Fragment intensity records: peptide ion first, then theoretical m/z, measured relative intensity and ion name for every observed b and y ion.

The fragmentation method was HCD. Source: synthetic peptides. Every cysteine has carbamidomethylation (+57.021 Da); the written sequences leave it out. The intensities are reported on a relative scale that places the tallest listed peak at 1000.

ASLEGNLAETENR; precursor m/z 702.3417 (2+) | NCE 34
<peaks>
159.076; 98 [b2+]
175.119; 972 [y1+]
272.160; 81 [b3+]
289.162; 250 [y2+]
401.203; 74 [b4+]
418.204; 66 [y3+]
458.225; 27 [b5+]
519.252; 362 [y4+]
572.267; 27 [b6+]
648.295; 337 [y5+]
719.332; 887 [y6+]
832.416; 376 [y7+]
946.459; 213 [y8+]
1003.480; 1000 [y9+]
1115.521; 103 [b11+]
1132.523; 510 [y10+]
1245.607; 57 [y11+]
</peaks>

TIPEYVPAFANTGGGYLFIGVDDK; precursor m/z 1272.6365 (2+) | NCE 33
<peaks>
147.113; 168 [y1+]
215.139; 155 [b2+]
262.140; 327 [y2+]
377.167; 350 [y3+]
476.235; 58 [y4+]
533.257; 1000 [y5+]
604.298; 103 [b5+]
646.341; 493 [y6+]
703.366; 52 [b6+]
793.409; 510 [y7+]
906.493; 300 [y8+]
921.457; 65 [y18++]
1069.556; 65 [y9+]
1126.578; 184 [y10+]
1183.599; 207 [y11+]
1240.621; 390 [y12+]
1341.668; 242 [y13+]
1455.711; 191 [y14+]
1526.749; 217 [y15+]
1673.817; 111 [y16+]
1744.854; 43 [y17+]
1841.907; 701 [y18+]
</peaks>

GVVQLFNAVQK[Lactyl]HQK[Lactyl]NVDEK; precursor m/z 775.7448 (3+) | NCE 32
<peaks>
147.113; 1000 [y1+]
157.097; 556 [b2+]
256.166; 306 [b3+]
276.155; 423 [y2+]
384.224; 130 [b4+]
391.182; 209 [y3+]
466.738; 11 [y7++]
490.251; 71 [y4+]
497.308; 109 [b5+]
535.267; 101 [y8++]
604.294; 146 [y5+]
635.325; 350 [y9++]
699.355; 43 [y10++]
748.889; 80 [y11++]
758.420; 85 [b7+]
784.407; 178 [y12++]
804.410; 63 [y6+]
829.457; 2 [b8+]
841.429; 317 [y13++]
914.963; 377 [y14++]
918.492; 83 [b15++]
932.468; 126 [y7+]
968.026; 76 [b16++]
971.505; 356 [y15++]
1035.534; 121 [y16++]
1056.584; 16 [b10+]
1069.527; 116 [y8+]
1134.603; 13 [y18++]
1269.643; 73 [y9+]
1397.702; 52 [y10+]
1496.770; 23 [y11+]
1681.850; 4 [y13+]
</peaks>

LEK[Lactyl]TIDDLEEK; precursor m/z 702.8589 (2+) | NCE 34
<peaks>
147.113; 272 [y1+]
243.134; 293 [b2+]
276.155; 239 [y2+]
405.198; 144 [y3+]
431.214; 22 [y7++]
443.250; 293 [b3+]
518.282; 209 [y4+]
544.298; 66 [b4+]
581.796; 80 [y9++]
633.309; 267 [y5+]
646.317; 26 [y10++]
748.336; 462 [y6+]
861.420; 496 [y7+]
887.436; 57 [b7+]
962.468; 1000 [y8+]
1162.584; 485 [y9+]
1291.626; 92 [y10+]
</peaks>

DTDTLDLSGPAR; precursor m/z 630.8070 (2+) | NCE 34
<peaks>
175.119; 254 [y1+]
217.082; 356 [b2+]
246.156; 13 [y2+]
332.109; 94 [b3+]
343.209; 73 [y3+]
400.230; 348 [y4+]
433.157; 233 [b4+]
487.262; 555 [y5+]
546.241; 31 [b5+]
573.293; 17 [y11++]
600.346; 523 [y6+]
661.268; 25 [b6+]
715.373; 1000 [y7+]
828.457; 407 [y8+]
929.505; 268 [y9+]
1044.532; 298 [y10+]
</peaks>

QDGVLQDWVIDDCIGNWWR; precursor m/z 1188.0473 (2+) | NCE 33
<peaks>
175.119; 1000 [y1+]
244.093; 418 [b2+]
301.114; 382 [b3+]
361.198; 219 [y2+]
400.183; 278 [b4+]
718.342; 383 [y5+]
831.426; 162 [y6+]
991.457; 544 [y7+]
1106.484; 622 [y8+]
1221.511; 627 [y9+]
1334.595; 666 [y10+]
1433.663; 432 [y11+]
1619.742; 432 [y12+]
1734.769; 239 [y13+]
</peaks>

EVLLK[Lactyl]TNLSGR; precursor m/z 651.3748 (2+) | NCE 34
<peaks>
175.119; 282 [y1+]
229.118; 567 [b2+]
232.140; 71 [y2+]
319.172; 161 [y3+]
342.202; 231 [b3+]
424.235; 81 [y7++]
432.257; 86 [y4+]
455.286; 42 [b4+]
480.777; 31 [y8++]
537.319; 29 [y9++]
546.299; 195 [y5+]
647.347; 1000 [y6+]
847.463; 1000 [y7+]
960.547; 721 [y8+]
1073.631; 461 [y9+]
</peaks>

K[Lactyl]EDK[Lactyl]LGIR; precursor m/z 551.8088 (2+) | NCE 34
<peaks>
175.119; 444 [y1+]
288.203; 102 [y2+]
330.166; 203 [b2+]
345.224; 355 [y3+]
445.193; 136 [b3+]
458.309; 246 [y4+]
645.309; 53 [b4+]
658.425; 287 [y5+]
773.452; 1000 [y6+]
902.494; 696 [y7+]
</peaks>

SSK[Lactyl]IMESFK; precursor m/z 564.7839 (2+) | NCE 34
<peaks>
147.113; 1000 [y1+]
175.071; 96 [b2+]
294.181; 319 [y2+]
375.187; 229 [b3+]
381.213; 251 [y3+]
510.256; 105 [y4+]
641.296; 686 [y5+]
754.380; 693 [y6+]
954.496; 291 [y7+]
1041.529; 123 [y8+]
</peaks>

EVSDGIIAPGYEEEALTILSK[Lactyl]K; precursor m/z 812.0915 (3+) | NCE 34
<peaks>
147.113; 230 [y1+]
229.118; 210 [b2+]
316.150; 39 [b3+]
347.229; 541 [y2+]
381.242; 36 [y6++]
431.177; 58 [b4+]
434.261; 1000 [y3+]
488.199; 154 [b5+]
547.345; 843 [y4+]
601.283; 322 [b6+]
602.345; 32 [y10++]
660.429; 445 [y5+]
714.367; 150 [b7+]
761.477; 809 [y6+]
785.404; 198 [b8+]
825.435; 131 [y14++]
860.954; 29 [y15++]
874.561; 359 [y7+]
939.478; 31 [b10+]
945.598; 279 [y8+]
1074.641; 141 [y9+]
1203.683; 202 [y10+]
1332.726; 81 [y11+]
1552.810; 52 [y13+]
1649.863; 54 [y14+]
</peaks>

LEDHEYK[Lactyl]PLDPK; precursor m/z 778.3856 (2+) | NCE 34
<peaks>
147.113; 172 [y1+]
244.166; 1000 [y2+]
359.193; 43 [y3+]
495.220; 96 [b4+]
569.329; 144 [y5+]
599.809; 33 [y9++]
624.262; 203 [b5+]
787.326; 172 [b6+]
932.509; 49 [y7+]
987.442; 251 [b7+]
1061.551; 29 [y8+]
1197.579; 23 [b9+]
1312.606; 96 [b10+]
</peaks>

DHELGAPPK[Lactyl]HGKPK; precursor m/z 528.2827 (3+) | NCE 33
<peaks>
147.113; 149 [y1+]
244.166; 404 [y2+]
253.093; 920 [b2+]
283.674; 141 [y5++]
382.136; 558 [b3+]
429.282; 161 [y4+]
432.259; 94 [y7++]
480.785; 1000 [y8++]
495.220; 76 [b4+]
544.814; 90 [y10++]
552.241; 248 [b5+]
566.341; 241 [y5+]
601.356; 143 [y11++]
623.278; 589 [b6+]
665.878; 94 [y12++]
766.457; 110 [y6+]
863.510; 411 [y7+]
960.562; 330 [y8+]
1017.500; 68 [b9+]
1088.621; 63 [y10+]
</peaks>

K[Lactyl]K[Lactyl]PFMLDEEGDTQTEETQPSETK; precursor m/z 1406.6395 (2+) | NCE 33
<peaks>
248.160; 126 [y2+]
401.239; 698 [b2+]
561.288; 1000 [y5+]
645.361; 158 [b4+]
790.394; 188 [y7+]
1149.527; 168 [y10+]
</peaks>